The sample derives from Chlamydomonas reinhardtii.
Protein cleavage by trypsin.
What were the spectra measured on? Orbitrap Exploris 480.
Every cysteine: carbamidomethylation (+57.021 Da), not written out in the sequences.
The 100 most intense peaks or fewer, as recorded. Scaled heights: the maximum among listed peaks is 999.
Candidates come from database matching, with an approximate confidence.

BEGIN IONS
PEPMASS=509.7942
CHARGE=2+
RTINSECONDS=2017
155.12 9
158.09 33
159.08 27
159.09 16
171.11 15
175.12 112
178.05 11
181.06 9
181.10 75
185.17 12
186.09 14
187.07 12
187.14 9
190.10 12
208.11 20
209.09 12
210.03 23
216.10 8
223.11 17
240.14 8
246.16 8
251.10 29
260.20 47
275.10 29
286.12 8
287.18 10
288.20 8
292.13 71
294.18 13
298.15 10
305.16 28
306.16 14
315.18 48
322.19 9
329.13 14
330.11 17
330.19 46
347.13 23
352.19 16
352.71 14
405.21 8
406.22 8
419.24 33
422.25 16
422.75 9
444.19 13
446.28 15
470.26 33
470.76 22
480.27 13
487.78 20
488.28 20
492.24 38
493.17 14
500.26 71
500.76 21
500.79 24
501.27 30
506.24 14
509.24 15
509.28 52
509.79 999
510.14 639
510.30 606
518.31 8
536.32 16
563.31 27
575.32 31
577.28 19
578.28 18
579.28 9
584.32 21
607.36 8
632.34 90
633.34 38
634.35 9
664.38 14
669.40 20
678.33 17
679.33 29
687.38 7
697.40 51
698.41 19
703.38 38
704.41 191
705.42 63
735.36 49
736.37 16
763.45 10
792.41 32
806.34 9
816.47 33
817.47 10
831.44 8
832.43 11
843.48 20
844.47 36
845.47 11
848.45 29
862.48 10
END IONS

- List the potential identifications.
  {"GTRPATLFR": 0.99}

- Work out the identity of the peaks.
  y(1)-NH3+ at 158.09 | b(2)+ at 159.08 | y(1)+ at 175.12 | a(3)+ at 287.18 | b(3)-NH3+ at 298.15 | y(2)-NH3+ at 305.16 | b(3)+ at 315.18 | y(2)+ at 322.19 | y(6)++ at 352.71 | y(7)-NH3++ at 422.25 | y(7)-NH3++ isotope at 422.75 | precursor-H2O++ at 500.79 | precursor++ at 509.79 | precursor++ isotope at 510.30 | y(4)-H2O+ at 518.31 | y(4)+ at 536.32 | b(6)+ at 584.32 | y(5)+ at 607.36 | a(7)+ at 669.40 | y(6)-NH3+ at 687.38 | b(7)+ at 697.40 | b(7)+ isotope at 698.41 | y(6)+ at 704.41 | y(6)+ isotope at 705.42 | a(8)+ at 816.47 | a(8)+ isotope at 817.47 | y(7)-NH3+ at 843.48 | b(8)+ at 844.47 | b(8)+ isotope at 845.47

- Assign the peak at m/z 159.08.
  The ion b(2)+ accounts for m/z 159.08: the first 2 residues (GT), charge 1+.

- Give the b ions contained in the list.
  b2, b3, b6, b7 and b8.

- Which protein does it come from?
  DUF1995 domain-containing protein (CHLRE_04g212500v5, A0A2K3DTZ8), residues 269 to 277.

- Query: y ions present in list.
  y1, y2, y4, y5 and y6.